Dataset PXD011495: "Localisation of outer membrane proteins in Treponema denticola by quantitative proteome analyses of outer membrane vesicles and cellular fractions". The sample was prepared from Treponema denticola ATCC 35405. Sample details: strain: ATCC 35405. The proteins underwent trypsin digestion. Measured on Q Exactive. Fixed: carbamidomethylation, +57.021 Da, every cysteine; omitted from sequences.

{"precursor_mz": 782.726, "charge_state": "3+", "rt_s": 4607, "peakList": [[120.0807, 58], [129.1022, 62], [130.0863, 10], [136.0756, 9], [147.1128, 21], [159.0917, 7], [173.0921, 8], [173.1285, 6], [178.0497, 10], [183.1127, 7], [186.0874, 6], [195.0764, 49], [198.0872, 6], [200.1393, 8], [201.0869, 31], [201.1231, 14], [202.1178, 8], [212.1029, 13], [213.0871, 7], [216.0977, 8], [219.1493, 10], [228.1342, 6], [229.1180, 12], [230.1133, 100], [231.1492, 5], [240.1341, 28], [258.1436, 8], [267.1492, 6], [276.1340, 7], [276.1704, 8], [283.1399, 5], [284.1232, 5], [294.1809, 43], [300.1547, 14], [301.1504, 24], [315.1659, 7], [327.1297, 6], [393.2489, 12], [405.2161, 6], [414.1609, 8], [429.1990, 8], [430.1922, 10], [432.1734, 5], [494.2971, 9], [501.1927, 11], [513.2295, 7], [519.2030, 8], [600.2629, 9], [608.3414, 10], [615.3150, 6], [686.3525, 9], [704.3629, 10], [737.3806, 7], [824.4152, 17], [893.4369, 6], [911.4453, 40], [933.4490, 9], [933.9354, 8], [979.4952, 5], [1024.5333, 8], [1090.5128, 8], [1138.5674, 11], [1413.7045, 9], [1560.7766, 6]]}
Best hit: TQAEVEKFFQNLSSENTVFK
Assignment confidence: 99%
Modified residues: none | Elemental formula: C105H160N26O35 | Theoretical neutral mass: 2345.1539 Da | Matched intensity: 77% | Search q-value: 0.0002 | Order not shown by the fragments: T1-Q2, V5-K7, F9-Q10
Peak annotations:
Imm-F: 120.0807
y1-H2O: 129.1022
y1-NH3: 130.0863
y1: 147.1128
internal AE-CO: 173.0921
internal LS-CO: 173.1285
internal LS-H2O: 183.1127
internal NT-H2O: 198.0872
internal NL-CO: 200.1393
internal AE: 201.0869
internal LS: 201.1231
a2: 202.1178
b2-H2O: 212.1029
b2-NH3: 213.0871
internal NT: 216.0977
internal NL: 228.1342
internal EV: 229.1180
b2: 230.1133
internal EK-H2O: 240.1341
internal EK: 258.1436
internal FQ: 276.1340
y2-H2O: 276.1704
b3-H2O: 283.1399
b3-NH3: 284.1232
y2: 294.1809
internal AEV: 300.1547
b3: 301.1504
internal NLS: 315.1659
y3: 393.2489
internal EKF: 405.2161
internal AEVE: 429.1990
b4: 430.1922
internal SENT: 432.1734
y4: 494.2971
y5: 608.3414
y6: 737.3806
y7: 824.4152
y8-H2O: 893.4369
y8: 911.4453
y9: 1024.5333
y10: 1138.5674
y12: 1413.7045
y13: 1560.7766